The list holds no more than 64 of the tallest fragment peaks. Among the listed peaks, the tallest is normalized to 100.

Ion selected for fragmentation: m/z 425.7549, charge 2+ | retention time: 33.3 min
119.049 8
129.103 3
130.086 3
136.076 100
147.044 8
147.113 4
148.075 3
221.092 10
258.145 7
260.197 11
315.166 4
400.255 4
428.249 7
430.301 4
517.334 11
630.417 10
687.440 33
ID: YGLSGLLK, 99%
PTMs: none
Error: -0.9 ppm
Share of listed intensity explained: 87%
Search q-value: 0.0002
Organism: Toxoplasma gondii
Order not fixed by the main ion series: G5-L6
Marked peaks: 147.113 -> y1 | 260.197 -> y2 | 430.301 -> y4 | 517.334 -> y5 | 630.417 -> y6 | 687.440 -> y7 | 221.092 -> b2 | 129.103 -> y1-H2O | 130.086 -> y1-NH3 | 258.145 -> internal GLS | 315.166 -> internal GLSG | 136.076 -> immonium Y

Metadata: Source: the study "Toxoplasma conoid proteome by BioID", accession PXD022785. This sample is of Toxoplasma gondii RH origin. Experimental condition: strain: RH Δku80 TATi; material: tachyzoites; treatment: biotin; dose: 150 µM; time: 24 h; medium: ED1 medium in human foreskin fibroblasts; extract: streptavidin pulldown. The proteins were cleaved with trypsin. The data come from Q Exactive.